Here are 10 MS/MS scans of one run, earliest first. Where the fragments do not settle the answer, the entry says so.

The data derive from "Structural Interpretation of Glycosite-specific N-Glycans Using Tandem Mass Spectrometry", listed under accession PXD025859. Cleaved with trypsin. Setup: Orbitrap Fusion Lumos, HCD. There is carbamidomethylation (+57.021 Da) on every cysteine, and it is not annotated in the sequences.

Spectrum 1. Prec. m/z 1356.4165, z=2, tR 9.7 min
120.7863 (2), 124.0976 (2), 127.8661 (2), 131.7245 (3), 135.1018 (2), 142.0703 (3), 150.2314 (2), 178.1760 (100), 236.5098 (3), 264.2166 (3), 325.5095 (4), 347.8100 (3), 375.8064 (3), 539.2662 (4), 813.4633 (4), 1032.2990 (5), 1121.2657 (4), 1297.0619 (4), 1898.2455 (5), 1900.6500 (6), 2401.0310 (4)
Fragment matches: -
Best candidate: none found

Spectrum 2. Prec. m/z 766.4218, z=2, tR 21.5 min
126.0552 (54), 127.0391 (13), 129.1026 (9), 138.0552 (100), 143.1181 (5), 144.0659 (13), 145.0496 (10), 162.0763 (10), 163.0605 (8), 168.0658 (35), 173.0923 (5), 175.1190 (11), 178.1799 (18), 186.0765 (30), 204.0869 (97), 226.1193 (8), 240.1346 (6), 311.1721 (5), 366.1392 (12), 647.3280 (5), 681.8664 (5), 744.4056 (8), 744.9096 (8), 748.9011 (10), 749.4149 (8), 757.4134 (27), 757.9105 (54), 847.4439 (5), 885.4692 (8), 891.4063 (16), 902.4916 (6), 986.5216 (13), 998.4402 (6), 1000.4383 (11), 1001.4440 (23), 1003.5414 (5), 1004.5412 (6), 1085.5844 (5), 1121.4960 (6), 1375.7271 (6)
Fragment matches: 175.1190: y1 +R, 902.4916: y9, 1003.5414: y10 +T, 885.4692: y9-NH3, 986.5216: y10-NH3, 1085.5844: y11-NH3, 240.1346: b3-H2O, 311.1721: b4-H2O, 143.1181: a2, 757.4134: precursor-H2O 2+, 757.9105: precursor-NH3 2+, 1004.5412: y10 isotope
Best candidate: GLSATVTGGQKGRGSR
Match confidence: uncertain
Not ruled out: -

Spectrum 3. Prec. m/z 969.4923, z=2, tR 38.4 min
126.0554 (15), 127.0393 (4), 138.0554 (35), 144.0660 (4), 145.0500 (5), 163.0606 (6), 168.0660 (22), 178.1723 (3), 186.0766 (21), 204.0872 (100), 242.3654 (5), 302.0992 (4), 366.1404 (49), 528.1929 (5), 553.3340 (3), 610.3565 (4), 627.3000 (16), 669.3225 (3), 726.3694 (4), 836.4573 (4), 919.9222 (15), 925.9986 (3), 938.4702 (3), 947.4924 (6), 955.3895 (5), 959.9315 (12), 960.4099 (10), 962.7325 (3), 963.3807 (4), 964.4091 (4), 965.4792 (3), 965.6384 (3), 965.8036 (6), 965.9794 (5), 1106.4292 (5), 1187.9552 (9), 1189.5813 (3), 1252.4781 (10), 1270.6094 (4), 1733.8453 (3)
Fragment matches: -
Best candidate: no confident match

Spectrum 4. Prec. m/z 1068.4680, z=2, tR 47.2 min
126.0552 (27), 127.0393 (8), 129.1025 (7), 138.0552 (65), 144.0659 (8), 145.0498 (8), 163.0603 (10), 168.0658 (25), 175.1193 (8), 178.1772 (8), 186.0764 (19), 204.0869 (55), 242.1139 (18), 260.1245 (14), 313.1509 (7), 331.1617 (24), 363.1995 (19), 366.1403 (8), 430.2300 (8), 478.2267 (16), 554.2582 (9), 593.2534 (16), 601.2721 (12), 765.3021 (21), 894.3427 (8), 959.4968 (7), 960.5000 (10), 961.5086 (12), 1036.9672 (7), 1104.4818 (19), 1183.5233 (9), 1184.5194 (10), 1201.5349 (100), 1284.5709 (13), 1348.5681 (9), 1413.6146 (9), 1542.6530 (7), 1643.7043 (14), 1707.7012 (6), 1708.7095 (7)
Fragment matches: -
Best candidate: unidentified

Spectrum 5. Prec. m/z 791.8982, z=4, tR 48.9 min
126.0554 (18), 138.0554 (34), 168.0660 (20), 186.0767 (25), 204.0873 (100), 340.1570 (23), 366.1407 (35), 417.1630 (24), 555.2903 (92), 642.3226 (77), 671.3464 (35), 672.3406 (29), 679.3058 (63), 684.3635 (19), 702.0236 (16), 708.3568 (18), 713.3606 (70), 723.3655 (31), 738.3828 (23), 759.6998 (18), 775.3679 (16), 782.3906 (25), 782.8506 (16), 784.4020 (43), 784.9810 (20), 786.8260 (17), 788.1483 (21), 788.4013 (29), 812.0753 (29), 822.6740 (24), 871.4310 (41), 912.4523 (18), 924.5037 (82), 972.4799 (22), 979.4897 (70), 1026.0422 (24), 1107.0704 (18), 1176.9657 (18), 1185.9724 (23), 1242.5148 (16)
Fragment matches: -
Best candidate: no confident match

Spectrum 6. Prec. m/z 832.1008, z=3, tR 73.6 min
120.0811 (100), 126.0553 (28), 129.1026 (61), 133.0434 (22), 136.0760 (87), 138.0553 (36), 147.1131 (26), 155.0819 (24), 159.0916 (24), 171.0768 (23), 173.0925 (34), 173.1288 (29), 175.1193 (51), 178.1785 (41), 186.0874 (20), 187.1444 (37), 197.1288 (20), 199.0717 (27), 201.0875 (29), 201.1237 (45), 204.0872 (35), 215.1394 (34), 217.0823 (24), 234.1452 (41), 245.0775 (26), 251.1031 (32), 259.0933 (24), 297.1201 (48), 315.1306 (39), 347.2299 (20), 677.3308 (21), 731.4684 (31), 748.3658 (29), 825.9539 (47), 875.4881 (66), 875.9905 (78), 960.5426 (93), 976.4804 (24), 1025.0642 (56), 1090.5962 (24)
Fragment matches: 175.1193: y1 +R, 825.9539: y14 2+, 875.4881: y15 2+ +V, 960.5426: y17 2+ +GI, 1025.0642: y18 2+ +E, 201.0875: b2 +EA, 315.1306: b3 +N, 297.1201: b3-H2O, 173.0925: a2, 136.0760: imm. Y, 875.9905: y15 2+ isotope
Best candidate: EANMEGIVTIMGLKPETRYSVR
Match confidence: probable
Not ruled out: -
Precursor error: +3.4 ppm
Intensity explained: 40%
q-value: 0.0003
Protein: Neural cell adhesion molecule 1 (Ncam1, P13595)

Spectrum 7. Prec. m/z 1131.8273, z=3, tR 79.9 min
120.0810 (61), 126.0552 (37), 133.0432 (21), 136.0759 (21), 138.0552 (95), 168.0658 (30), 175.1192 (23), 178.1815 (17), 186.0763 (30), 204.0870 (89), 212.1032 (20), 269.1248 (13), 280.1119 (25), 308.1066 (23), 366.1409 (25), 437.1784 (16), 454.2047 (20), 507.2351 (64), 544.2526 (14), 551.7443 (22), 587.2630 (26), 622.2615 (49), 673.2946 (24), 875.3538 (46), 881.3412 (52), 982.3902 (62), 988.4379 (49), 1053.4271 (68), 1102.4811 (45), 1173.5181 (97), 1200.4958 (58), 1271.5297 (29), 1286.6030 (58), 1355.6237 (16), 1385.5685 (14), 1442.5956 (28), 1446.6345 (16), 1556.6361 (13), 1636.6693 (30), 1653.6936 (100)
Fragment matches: -
Best candidate: no peptide assigned

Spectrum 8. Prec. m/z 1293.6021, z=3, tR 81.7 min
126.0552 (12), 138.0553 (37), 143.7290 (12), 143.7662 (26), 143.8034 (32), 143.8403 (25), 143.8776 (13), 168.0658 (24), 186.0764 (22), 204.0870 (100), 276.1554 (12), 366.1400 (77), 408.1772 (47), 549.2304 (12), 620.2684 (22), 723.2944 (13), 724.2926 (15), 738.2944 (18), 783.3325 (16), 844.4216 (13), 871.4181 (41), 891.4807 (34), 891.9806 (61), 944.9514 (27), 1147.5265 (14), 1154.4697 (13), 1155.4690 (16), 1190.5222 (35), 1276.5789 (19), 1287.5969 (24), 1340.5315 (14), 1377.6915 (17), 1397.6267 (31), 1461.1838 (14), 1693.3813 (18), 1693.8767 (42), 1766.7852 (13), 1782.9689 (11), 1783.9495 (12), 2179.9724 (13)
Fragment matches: 276.1554: y2 +EK, 871.4181: y15 2+, 944.9514: y16 2+ +F, 1461.1838: y27 2+, 724.2926: b6, 1287.5969: precursor-H2O 3+
Best candidate: AYITCDSFSSATESTAANIFPVLEDHTSENKTDEK
Match confidence: uncertain
Not ruled out: -

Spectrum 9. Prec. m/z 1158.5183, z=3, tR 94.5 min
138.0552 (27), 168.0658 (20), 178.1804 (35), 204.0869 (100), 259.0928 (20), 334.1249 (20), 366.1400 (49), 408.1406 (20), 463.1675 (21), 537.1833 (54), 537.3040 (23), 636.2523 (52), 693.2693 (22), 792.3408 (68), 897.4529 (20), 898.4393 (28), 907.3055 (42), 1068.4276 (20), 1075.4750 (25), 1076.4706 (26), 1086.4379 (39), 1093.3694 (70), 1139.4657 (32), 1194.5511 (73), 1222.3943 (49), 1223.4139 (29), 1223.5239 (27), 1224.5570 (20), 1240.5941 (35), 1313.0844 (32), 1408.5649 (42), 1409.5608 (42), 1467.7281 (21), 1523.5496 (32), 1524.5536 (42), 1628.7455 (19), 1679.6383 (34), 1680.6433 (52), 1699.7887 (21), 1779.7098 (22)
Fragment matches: 537.3040: y4, 897.4529: y7 +CSI, 1194.5511: y22 2+, 1086.4379: b9, 1068.4276: b9-H2O, 1139.4657: b10-H2O
Best candidate: SSWVMTCAYAPSGNFVACGGLDNMCSIYNLK
Match confidence: uncertain
Not ruled out: -

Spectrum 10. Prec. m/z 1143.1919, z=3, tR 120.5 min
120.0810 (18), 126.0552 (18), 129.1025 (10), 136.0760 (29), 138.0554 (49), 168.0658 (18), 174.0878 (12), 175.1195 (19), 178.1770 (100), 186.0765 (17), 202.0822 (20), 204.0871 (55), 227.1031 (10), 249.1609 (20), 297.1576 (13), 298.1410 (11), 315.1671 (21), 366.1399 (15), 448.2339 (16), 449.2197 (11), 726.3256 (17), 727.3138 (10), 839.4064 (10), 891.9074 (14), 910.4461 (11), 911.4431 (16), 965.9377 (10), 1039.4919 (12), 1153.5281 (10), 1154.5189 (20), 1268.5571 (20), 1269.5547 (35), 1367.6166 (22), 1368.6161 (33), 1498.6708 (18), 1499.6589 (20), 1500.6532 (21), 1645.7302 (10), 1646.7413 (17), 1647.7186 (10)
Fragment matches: -
Best candidate: not identified